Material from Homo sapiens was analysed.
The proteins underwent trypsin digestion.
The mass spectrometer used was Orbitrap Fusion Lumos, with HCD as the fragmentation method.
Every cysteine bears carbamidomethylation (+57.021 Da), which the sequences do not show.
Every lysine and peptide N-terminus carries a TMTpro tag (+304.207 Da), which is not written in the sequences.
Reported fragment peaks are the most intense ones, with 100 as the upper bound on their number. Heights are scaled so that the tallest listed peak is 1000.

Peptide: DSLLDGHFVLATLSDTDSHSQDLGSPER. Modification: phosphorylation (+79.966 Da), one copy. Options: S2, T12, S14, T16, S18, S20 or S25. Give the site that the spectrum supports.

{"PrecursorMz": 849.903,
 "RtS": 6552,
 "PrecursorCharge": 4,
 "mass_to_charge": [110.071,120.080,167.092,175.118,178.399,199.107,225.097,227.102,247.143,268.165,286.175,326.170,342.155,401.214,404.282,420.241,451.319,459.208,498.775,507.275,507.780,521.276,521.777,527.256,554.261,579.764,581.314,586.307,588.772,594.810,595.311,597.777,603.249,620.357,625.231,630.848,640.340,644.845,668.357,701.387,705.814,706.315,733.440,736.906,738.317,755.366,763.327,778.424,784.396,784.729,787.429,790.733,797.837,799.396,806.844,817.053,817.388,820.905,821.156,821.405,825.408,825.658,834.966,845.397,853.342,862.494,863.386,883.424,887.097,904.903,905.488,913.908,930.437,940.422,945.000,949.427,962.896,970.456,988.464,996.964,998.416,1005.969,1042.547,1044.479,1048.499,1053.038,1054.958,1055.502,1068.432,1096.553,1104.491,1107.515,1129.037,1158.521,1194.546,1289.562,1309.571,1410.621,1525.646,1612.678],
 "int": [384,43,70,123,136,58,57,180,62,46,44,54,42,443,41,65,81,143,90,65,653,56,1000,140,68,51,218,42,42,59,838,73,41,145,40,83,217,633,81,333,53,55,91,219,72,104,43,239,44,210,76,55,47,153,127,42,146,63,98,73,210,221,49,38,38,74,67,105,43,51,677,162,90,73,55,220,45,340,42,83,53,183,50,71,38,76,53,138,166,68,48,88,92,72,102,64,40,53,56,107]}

DSLLDGHFVLATLSDTDSHSQDLGS(+79.97)PER, modified at S25. A fit to y5+ at 625.231, y6+ at 738.317 and b22+++ at 887.097 is obtained with S25 and not with S20. y6+ at 738.317, y9+ at 1068.432 and b18++ at 1096.553: consistent with S25, not with S18. Supporting ion data: y6+ at 738.317, b17++ at 1053.038 and y9+ at 1068.432. Fit: S25, not T16.

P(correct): 99%
Ions assigned: 521.777 = b7++; 595.311 = b8++; 905.488 = b6+; 644.845 = b9++; 401.214 = y3+; 110.071 = imm. H; 970.456 = y9-H3PO4+; 701.387 = b10++; 778.424 = b12-H2O++; 825.658 = prec-H3PO4++++ isotope; 949.427 = y18-H3PO4++; 736.906 = b11++; 640.340 = y6-H3PO4+; 825.408 = prec-H3PO4++++; 1005.969 = y19-H3PO4++; 227.102 = PE internal; 1068.432 = y9+; 913.908 = y17-H3PO4++; 620.357 = b3+; 527.256 = y5-H3PO4+; 1055.502 = y20-H3PO4++; 806.844 = y15-H3PO4++; 175.118 = y1+; 1612.678 = y15-H3PO4+; 883.424 = y8-H3PO4+; 755.366 = y7-H3PO4+; 1194.546 = y11-H3PO4+; 1129.037 = y21-H3PO4++; 733.440 = b4+; 1107.515 = y10-H3PO4+; 1053.038 = b17++; 787.429 = b12++; 597.777 = y11-H3PO4++; 738.317 = y6+; 1096.553 = b18++; 554.261 = y10-H3PO4++; 863.386 = y16-H3PO4++; 420.241 = b1+; 507.275 = b2+; 247.143 = FV internal; 199.107 = PE-CO internal; 225.097 = SH internal; 1525.646 = y14-H3PO4+; 945.000 = b15++; 706.315 = y13-H3PO4++ isotope; 705.814 = y13-H3PO4++; 998.416 = y18++; 1410.621 = y13-H3PO4+; 1054.958 = y19++; 1042.547 = b7+; 834.966 = b13-H2O++; 1104.491 = y20++; 268.165 = LAT-H2O internal; 962.896 = y17++; 286.175 = LAT internal; 120.080 = imm. F; 887.097 = b22+++; 763.327 = y14-H3PO4++; 586.307 = b8-H2O++; 342.155 = GHF internal; 603.249 = y10++; 1309.571 = y12-H3PO4+; 625.231 = y5+; 845.397 = prec-H2O++++; 853.342 = y7+